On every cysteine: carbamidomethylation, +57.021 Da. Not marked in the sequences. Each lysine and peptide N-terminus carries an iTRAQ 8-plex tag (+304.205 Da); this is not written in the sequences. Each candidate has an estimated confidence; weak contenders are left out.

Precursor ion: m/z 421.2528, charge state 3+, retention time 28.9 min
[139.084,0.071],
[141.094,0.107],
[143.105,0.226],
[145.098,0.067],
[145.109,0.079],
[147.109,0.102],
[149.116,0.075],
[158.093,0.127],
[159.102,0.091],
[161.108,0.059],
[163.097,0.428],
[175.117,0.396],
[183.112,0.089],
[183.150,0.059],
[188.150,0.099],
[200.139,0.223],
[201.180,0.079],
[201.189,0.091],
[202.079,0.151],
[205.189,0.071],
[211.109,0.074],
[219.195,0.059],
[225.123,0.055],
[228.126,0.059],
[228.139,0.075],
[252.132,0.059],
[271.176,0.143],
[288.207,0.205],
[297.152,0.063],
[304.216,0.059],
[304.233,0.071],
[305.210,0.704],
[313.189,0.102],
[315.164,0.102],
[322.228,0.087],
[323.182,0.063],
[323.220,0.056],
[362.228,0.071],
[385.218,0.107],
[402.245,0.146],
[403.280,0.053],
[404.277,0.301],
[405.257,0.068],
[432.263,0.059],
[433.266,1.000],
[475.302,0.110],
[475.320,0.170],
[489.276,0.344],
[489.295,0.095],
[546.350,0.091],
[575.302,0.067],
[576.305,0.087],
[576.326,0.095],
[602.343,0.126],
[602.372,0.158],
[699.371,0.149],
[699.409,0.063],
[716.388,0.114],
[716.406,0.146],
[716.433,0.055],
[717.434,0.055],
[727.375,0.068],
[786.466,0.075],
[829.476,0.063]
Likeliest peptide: QINLSNIR
Confidence in the match: very high, 99%
Theoretical neutral mass: 1260.7457 Da | Explained intensity: 46% | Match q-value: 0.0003 | Protein: Staphylococcal nuclease domain-containing protein (SND1, A0ABI7WSD9) | Protein's organism: Felis catus | Observed mass: 1260.737 Da
Fragment matches:
175.117,y1
288.207,y2
402.245,y3
489.276,y4
602.372,y5
716.406,y6
829.476,y7
433.266,b1
546.350,b2
158.093,y1-NH3
271.176,y2-NH3
385.218,y3-NH3
699.371,y6-NH3
297.152,int(NLS-H2O)
315.164,int(NLS)
305.210,cleaved tag

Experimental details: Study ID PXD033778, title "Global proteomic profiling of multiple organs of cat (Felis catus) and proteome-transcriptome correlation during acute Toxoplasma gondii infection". The sample comes from Felis catus. Conditions of this sample: time: 7 days post-infection. The digesting enzyme was trypsin. What were the spectra measured on? TripleTOF 5600.